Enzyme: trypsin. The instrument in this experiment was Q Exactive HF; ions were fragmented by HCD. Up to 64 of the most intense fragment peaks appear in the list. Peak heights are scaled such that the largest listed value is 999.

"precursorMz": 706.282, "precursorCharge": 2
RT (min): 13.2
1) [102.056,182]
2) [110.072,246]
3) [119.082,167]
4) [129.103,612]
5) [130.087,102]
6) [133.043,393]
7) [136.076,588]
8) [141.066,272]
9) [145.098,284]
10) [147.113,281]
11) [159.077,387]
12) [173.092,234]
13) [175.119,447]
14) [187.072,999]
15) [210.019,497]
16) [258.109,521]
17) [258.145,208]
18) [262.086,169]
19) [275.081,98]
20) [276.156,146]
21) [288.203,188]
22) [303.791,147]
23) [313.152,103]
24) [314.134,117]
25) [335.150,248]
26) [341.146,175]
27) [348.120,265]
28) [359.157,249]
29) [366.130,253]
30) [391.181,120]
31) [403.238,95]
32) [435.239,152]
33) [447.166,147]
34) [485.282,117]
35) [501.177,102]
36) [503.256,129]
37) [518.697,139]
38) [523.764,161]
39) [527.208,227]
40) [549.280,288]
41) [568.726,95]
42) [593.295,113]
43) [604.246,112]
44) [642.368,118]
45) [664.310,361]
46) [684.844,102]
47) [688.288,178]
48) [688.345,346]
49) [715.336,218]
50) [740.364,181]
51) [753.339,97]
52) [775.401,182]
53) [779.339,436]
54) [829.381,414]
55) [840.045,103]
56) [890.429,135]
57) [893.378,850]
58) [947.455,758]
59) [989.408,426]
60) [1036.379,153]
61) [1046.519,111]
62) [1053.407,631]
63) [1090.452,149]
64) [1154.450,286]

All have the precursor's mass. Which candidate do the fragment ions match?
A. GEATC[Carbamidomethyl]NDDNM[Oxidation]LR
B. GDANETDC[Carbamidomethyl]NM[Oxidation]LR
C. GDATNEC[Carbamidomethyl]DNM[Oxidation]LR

Candidate A: GEATC[Carbamidomethyl]NDDNM[Oxidation]LR. How many b and y ions does each candidate match? 13 for A, 4 for B and 5 for C.

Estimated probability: 99%
Assignments:
187.07 → b2+
893.38 → y7+
1053.41 → y8+
258.11 → b3+
175.12 → y1+
779.34 → y6+
989.41 → y8-CH4SO+
829.38 → y7-CH4SO+
133.04 → immonium C(cam)
159.08 → a2+
664.31 → y5+
549.28 → y4+
1154.45 → y9+
145.10 → AT-CO internal
359.16 → b4+
173.09 → AT internal
527.21 → y8++
715.34 → y6-CH4SO+
288.20 → y2+
102.06 → immonium E
341.15 → b4-H2O+
262.09 → TC[Carbamidomethyl] internal
1036.38 → y8-NH3+
435.24 → y3+
1090.45 → y9-CH4SO+
447.17 → ATC[Carbamidomethyl]N internal
518.70 → y8-NH3++
485.28 → y4-CH4SO+
604.25 → y10-H2O++
501.18 → b5-H2O+
275.08 → C[Carbamidomethyl]N internal
568.73 → y9-H2O++